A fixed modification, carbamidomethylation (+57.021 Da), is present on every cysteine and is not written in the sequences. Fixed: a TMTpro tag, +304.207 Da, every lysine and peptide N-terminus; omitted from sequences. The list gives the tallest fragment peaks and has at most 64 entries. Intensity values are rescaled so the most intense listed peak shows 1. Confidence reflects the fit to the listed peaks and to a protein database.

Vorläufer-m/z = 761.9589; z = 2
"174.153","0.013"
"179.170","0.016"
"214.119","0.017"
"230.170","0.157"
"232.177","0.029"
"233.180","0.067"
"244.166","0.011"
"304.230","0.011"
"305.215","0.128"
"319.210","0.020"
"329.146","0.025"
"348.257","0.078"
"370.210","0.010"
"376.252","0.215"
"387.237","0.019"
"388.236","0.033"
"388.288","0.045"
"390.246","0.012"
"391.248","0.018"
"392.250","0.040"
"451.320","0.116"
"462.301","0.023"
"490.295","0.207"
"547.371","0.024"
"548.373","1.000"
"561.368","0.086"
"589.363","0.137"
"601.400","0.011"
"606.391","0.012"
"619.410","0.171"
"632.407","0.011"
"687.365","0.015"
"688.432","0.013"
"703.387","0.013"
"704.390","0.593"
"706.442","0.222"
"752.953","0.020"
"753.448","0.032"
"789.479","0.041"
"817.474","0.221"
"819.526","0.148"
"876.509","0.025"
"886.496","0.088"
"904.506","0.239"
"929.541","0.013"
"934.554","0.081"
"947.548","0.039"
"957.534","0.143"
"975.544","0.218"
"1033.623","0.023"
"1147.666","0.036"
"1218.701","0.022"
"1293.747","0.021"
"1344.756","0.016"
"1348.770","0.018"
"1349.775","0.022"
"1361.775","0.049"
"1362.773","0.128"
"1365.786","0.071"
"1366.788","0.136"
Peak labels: 451.32 is y1; 548.37 is y2; 619.41 is y3; 706.44 is y4; 819.53 is y5; 934.55 is y6; 1033.62 is y7; 1147.67 is y8; 376.25 is b1; 490.30 is b2; 589.36 is b3; 704.39 is b4; 817.47 is b5; 904.51 is b6; 975.54 is b7; 601.40 is y3-H2O; 688.43 is y4-H2O; 687.37 is b4-NH3; 886.50 is b6-H2O; 957.53 is b7-H2O; 348.26 is a1; 462.30 is a2; 561.37 is a3; 789.48 is a5; 876.51 is a6; 947.55 is a7; 752.95 is parent-H2O^2+; 753.45 is parent-NH3^2+; 214.12 is NV internal; 329.15 is NVD internal; 305.22 is whole tag
Sequence: ANVDISAPK - 0.99
Mods: only the fixed ones
Elemental formula: C55[13C]14H117N13[15N]4O20
Calculated monoisotopic mass: 1521.9012 Da
Mass error: +1.4 ppm
Source protein: Neuroblast differentiation-associated protein AHNAK (AHNAK, Q09666)
Location: 1025-1033
Species: Homo sapiens
Order taken from the database: none

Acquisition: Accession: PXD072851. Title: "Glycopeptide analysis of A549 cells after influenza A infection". Digestion enzyme: trypsin. The fragmentation method was HCD.